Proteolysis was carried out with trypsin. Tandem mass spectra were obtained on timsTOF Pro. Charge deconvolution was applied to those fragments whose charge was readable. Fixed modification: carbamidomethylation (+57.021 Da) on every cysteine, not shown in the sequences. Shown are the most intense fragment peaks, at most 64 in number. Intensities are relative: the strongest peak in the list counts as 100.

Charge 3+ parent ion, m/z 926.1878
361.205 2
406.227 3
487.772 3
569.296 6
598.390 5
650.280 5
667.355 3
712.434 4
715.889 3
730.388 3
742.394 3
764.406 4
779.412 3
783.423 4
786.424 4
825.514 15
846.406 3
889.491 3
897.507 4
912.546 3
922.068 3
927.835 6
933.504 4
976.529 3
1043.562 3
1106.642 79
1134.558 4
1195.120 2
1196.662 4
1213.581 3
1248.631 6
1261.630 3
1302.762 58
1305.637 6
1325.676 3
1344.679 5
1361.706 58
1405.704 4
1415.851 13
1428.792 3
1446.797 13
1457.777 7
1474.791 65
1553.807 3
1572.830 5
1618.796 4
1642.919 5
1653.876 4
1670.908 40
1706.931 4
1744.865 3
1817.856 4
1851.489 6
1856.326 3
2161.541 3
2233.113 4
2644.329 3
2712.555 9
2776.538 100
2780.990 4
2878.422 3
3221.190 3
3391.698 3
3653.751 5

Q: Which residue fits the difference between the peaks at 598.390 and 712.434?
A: The observed gap, 114.044, agrees with the residue mass of asparagine (N), 114.043.

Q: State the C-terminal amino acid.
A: Lysine, written K.

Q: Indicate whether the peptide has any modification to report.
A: Yes; oxidation on M14.

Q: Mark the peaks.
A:
- y(4), 406.227
- y(5), 569.296
- b(6), 598.390
- b(7), 712.434
- y(7), 783.423
- b(16)++, 786.424
- b(8), 825.514
- y(17)++, 889.491
- b(9), 912.546
- y(19)++, 976.529
- y(10), 1106.642
- b(13)-H2O, 1196.662
- y(12), 1302.762
- b(14)-NH3, 1344.679
- b(14), 1361.706
- y(13), 1415.851
- a(15), 1446.797
- b(15)-NH3, 1457.777
- b(15), 1474.791
- a(17), 1642.919
- b(17)-NH3, 1653.876
- b(17), 1670.908
- y(16), 1706.931
- precursor, 2776.538

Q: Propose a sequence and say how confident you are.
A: SKGVILNISSASGM[+15.9949]LPVPLLTIYSATK (very strong)